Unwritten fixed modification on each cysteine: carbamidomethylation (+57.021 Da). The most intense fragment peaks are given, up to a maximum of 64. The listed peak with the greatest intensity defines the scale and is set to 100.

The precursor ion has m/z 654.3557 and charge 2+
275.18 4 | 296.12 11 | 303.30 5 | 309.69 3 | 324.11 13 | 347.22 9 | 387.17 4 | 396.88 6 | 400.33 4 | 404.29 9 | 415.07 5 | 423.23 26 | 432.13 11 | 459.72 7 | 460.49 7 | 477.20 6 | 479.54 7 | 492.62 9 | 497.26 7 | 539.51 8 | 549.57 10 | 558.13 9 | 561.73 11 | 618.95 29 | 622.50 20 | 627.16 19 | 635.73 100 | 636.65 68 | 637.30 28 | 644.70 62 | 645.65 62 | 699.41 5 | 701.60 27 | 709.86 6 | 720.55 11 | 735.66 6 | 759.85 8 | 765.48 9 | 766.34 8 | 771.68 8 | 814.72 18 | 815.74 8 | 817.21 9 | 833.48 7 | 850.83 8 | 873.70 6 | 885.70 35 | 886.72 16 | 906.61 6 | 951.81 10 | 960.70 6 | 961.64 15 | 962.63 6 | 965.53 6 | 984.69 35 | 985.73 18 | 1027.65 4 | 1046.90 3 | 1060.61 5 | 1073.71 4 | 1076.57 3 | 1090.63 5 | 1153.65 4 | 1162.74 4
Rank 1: CYVAIQILEAK
Est. probability: 99%
Mods: only the fixed ones | Elemental formula: C59H98N14O17S | Theoretical neutral mass: 1306.6955 Da | Precursor mass error: +1.0 ppm | Share of listed intensity explained: 28% | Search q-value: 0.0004 | Observed mass: 1306.697 Da
Assigned peaks: y9 = 984.69, y8 = 885.70, y6 = 701.60, b3 = 423.23, y9+i = 985.73, y7 = 814.72, y8+i = 886.72, b8 = 961.64, b2 = 324.11, a2 = 296.12, y3 = 347.22, y7+i = 815.74, y4 = 460.49, b8+i = 962.63, b9 = 1090.63, b9-NH3 = 1073.71

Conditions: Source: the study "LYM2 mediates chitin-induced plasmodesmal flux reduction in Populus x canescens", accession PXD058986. The biological source of the sample is Populus tremula x Populus alba. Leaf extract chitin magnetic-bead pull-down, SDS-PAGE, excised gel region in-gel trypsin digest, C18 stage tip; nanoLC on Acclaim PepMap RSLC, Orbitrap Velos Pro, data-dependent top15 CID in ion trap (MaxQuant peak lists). Sample details: strain: INRA 717-1B4; material: leaf; extract: chitin bead affinity pull-down, SDS-PAGE gel slice in-gel tryptic digest. Enzyme: trypsin. Spectra from LTQ Orbitrap Velos. MS2 resolution: low (0.5 m/z tolerance).